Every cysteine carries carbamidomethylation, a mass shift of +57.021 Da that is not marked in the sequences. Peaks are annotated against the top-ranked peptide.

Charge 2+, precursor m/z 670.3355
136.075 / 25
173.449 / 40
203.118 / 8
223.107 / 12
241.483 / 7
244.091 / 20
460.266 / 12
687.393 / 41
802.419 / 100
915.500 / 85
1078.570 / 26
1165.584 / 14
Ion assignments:
- 460.266: y3
- 687.393: y5
- 802.419: y6
- 915.500: y7
- 1078.570: y8
- 1165.584: y9
- 244.091: b3-H2O
- 136.075: Imm-Y
Top candidate: SSSYLDNLVWR
How sure: near certain, 99%
Modifications: none
Calculated monoisotopic mass: 1338.6568 Da
Matched intensity: 83%
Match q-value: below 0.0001
Protein's organism: Homo sapiens
Order not fixed by the main ion series: N7-L8, V9-R11

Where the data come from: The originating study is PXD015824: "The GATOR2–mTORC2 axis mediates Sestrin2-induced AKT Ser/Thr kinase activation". Sample source (organism): Homo sapiens. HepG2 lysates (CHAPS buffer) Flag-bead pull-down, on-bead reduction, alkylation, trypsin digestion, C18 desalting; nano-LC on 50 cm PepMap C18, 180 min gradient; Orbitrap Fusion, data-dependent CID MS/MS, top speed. Experimental condition: strain: HepG2; material: cell lysate; extract: anti-Flag pull-down; time: 24 h after adenovirus. The digesting enzyme was trypsin. Mass spectrometer Orbitrap Fusion, fragmentation HCD.